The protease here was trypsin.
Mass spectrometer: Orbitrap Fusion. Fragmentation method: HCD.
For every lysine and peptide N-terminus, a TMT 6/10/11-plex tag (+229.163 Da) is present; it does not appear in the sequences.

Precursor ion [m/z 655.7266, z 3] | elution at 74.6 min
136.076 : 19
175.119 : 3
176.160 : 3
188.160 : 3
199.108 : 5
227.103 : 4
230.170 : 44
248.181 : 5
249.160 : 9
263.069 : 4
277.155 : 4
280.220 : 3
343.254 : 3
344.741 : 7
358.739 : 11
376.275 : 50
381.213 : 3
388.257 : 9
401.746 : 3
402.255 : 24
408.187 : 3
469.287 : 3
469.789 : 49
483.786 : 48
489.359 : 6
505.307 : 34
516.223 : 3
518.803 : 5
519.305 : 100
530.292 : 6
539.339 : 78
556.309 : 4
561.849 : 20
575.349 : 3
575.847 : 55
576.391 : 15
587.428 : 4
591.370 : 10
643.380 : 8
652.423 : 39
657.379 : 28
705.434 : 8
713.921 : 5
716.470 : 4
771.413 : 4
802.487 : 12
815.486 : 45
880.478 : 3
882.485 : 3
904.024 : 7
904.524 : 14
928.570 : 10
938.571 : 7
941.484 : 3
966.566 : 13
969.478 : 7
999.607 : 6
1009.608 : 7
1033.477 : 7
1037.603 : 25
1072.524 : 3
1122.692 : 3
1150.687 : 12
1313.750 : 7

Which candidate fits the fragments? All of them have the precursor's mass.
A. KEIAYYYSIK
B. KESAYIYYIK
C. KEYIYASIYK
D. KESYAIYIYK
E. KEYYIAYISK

The answer is D. Count of matched b and y ions: 6 for A, 15 for B, 9 for C, 19 for D and 5 for E.

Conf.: confident
Peak annotations: 519.31 -> b5 2+; 539.34 -> y2; 575.85 -> b6 2+; 376.28 -> y1; 483.79 -> b4 2+; 815.49 -> y4; 230.17 -> intact tag; 652.42 -> y3; 657.38 -> b7 2+; 1037.60 -> b5; 402.26 -> b3 2+; 136.08 -> imm. Y; 966.57 -> b4; 1150.69 -> b6; 358.74 -> b2 2+; 928.57 -> y5; 249.16 -> internal IY-CO; 938.57 -> a4; 1009.61 -> a5; 1313.75 -> b7; 999.61 -> y6; 713.92 -> b8 2+; 587.43 -> b1; 277.16 -> internal IY; 716.47 -> b2; 1122.69 -> a6